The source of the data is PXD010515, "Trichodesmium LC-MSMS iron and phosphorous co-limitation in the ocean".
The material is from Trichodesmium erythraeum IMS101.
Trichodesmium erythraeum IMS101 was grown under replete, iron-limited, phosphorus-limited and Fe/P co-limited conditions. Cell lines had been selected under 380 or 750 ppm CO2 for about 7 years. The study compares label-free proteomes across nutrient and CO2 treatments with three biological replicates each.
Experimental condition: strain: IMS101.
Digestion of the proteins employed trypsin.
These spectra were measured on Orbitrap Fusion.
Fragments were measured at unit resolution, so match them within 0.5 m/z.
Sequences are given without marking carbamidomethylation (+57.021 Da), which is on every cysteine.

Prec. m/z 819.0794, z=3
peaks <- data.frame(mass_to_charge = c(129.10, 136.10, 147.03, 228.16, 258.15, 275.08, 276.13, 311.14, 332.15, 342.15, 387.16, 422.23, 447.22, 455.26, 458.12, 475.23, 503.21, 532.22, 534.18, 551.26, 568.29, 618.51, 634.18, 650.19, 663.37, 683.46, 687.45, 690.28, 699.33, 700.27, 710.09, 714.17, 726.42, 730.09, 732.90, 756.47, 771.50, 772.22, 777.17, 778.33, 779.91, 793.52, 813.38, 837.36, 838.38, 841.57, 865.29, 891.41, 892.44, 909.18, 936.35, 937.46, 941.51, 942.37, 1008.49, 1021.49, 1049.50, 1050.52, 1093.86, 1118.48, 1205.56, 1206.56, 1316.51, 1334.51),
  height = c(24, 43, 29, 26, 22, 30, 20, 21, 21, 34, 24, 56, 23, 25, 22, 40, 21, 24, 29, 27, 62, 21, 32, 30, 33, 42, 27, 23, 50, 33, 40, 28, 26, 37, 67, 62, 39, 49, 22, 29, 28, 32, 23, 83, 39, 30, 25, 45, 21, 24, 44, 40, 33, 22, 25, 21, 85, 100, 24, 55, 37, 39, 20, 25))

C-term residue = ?
K, lysine.

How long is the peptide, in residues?
20 residues.

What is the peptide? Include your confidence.
KVQVIMNQYTNNMNNLQFQK
Probability correct: 0.99
Not ruled out: none

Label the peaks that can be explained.
y1-H2O: 129.10
Imm-Y: 136.10
y1: 147.03
b2: 228.16
y2-NH3: 258.15
y2: 275.08
y5++: 332.15
y3: 422.23
b4: 455.26
y4-H2O: 532.22
b5-NH3: 551.26
b5: 568.29
y5: 663.37
b6: 699.33
b7: 813.38
y7: 891.41
y7 13C: 892.44
b8: 941.51
b8 13C: 942.37
b17-H2O++: 1008.49
y17++: 1050.52
y9-H2O: 1118.48
b10: 1205.56

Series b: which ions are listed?
b2, b4, b5, b6, b7, b8 and b10.